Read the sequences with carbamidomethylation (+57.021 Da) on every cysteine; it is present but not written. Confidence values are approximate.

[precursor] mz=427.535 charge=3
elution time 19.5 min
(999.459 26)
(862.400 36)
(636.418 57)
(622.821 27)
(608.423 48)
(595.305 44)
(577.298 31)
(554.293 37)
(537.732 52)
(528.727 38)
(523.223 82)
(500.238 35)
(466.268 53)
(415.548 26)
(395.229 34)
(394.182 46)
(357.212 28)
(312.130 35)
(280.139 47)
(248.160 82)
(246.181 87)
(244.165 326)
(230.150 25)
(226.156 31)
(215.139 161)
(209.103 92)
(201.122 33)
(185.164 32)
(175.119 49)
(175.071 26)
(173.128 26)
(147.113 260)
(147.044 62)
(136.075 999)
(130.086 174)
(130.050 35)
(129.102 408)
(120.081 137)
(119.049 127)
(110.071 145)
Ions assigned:
imm H 110.071
imm F 120.081
y1-H2O 129.102
y1-NH3 130.086
imm Y 136.075
y1 147.113
b2 209.103
y2-H2O 230.150
y2 248.160
b3 280.139
b4 394.182
y3 395.229
y4 466.268
b5 523.223
y5-H2O 577.298
y5 595.305
Best hit: AHANEYEAFTK
How sure: very high, 99%
Mods: none; Elemental formula: C57H81N15O19; Explained intensity: 65%; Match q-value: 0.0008; Neutral mass: 1279.583 Da

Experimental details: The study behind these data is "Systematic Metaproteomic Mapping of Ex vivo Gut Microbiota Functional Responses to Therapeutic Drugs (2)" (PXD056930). Sample details: organism: human gut metagenome; material: feces (ex vivo cultured gut microbiota). Peptides were generated by digestion with trypsin. Mass spectrometer: Orbitrap Exploris 480. Fragmentation method: HCD.